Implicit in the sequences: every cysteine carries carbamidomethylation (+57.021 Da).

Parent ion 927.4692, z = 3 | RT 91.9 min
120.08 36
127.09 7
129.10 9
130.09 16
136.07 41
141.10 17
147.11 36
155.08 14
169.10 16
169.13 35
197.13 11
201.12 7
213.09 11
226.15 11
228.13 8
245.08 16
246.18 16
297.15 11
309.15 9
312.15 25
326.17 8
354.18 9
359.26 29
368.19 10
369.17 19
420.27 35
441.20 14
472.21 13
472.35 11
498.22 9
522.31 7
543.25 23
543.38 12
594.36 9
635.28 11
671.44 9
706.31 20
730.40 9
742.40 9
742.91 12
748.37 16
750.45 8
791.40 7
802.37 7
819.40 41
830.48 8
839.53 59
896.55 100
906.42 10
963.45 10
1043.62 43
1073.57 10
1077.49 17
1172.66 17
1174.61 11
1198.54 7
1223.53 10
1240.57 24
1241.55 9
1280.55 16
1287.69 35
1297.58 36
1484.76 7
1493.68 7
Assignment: APPNYYLSGNYGPVDEFGPAQAILVK (prob. 99%)
Theoretical neutral mass: 2779.3857 Da
Precursor error: +0.0 ppm
Intensity explained: 88%
Cleavages seen: 20 of 25
Observed mass: 2779.386 Da
Explained peaks: 896.55 -> y9; 839.53 -> y8; 1043.62 -> y10; 819.40 -> b7; 136.07 -> Y immonium; 147.11 -> y1; 120.08 -> F immonium; 1297.58 -> b12; 420.27 -> y8^2; 169.13 -> PV-CO internal; 1287.69 -> y12; 359.26 -> y3; 312.15 -> PVD internal; 1240.57 -> b11; 543.25 -> b5; 706.31 -> b6; 369.17 -> GPVD internal; 1172.66 -> y11; 141.10 -> a2; 1077.49 -> b10; 130.09 -> y1-NH3; 748.37 -> PPNYYL internal; 245.08 -> DE internal; 246.18 -> y2; 1280.55 -> b12-NH3; 169.10 -> b2; 441.20 -> PVDE internal; 155.08 -> GP internal; 472.21 -> PPNY internal; 543.38 -> y5; 197.13 -> PV internal; 635.28 -> PPNYY internal; 297.15 -> PAQ internal; 472.35 -> y4; 963.45 -> b9; 368.19 -> PAQA internal; 906.42 -> b8; 1223.53 -> b11-NH3; 309.15 -> PPN internal; 671.44 -> y6; 129.10 -> y1-H2O; 594.36 -> PAQAIL internal; 354.18 -> GPAQ internal; 742.40 -> y14^2; 127.09 -> GP-CO internal; 791.40 -> a7; 522.31 -> y10^2; 201.12 -> LS internal; 802.37 -> b7-NH3

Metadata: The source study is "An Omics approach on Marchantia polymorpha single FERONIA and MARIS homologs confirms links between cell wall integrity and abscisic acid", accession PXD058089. The biological source of the sample is Marchantia polymorpha. Thalli with rhizoids ground, urea/DTT extraction, chloroform-methanol precipitation, trypsin digest; pooled library SCX StageTip fractionation; EASY-nLC 1200 C18 nanoLC, Q Exactive Plus, data-dependent Top15 HCD. Conditions of this sample: run type: fraction series; material: thallus with rhizoids; pooled conditions: Tak-1, Tak-2, Mpfer-1, Mpmri-1; extract: strong cation exchange fractionation; fraction: SCX fraction 5. Protease for the digest: trypsin. How were the spectra acquired? On Q Exactive Plus, using HCD.